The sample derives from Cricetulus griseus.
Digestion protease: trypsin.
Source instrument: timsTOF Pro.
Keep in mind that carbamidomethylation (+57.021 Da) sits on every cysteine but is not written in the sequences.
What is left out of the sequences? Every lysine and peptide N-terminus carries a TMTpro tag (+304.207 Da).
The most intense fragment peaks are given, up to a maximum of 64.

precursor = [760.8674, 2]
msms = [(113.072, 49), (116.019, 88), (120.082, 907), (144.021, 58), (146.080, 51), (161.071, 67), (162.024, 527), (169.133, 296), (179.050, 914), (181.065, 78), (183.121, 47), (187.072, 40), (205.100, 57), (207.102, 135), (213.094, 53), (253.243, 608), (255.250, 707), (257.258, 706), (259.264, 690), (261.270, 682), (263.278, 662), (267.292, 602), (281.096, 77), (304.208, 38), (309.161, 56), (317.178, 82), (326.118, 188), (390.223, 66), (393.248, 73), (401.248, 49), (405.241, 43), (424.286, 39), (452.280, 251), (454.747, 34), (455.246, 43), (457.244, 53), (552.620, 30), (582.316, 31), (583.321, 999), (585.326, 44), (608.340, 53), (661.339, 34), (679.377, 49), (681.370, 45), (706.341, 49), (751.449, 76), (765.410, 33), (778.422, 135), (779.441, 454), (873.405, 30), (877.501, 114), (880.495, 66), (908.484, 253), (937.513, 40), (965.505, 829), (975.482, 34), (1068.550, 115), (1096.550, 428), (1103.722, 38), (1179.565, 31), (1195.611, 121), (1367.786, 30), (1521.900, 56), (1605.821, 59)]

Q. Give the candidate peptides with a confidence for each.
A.
1. FMPVEGMVFC - high

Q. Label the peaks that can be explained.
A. 179.05 y1, 326.12 y2, 452.28 b1, 583.32 b2, 779.44 b4, 908.48 b5, 965.51 b6, 1096.55 b7, 1195.61 b8, 424.29 a1, 751.45 a4, 880.50 a5, 937.51 a6, 1068.55 a7, 187.07 internal-EG, 120.08 immonium F

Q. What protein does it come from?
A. Testin (Tes, A0A9J7KEE1), residues 430 to 439.

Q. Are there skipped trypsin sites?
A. No site was missed.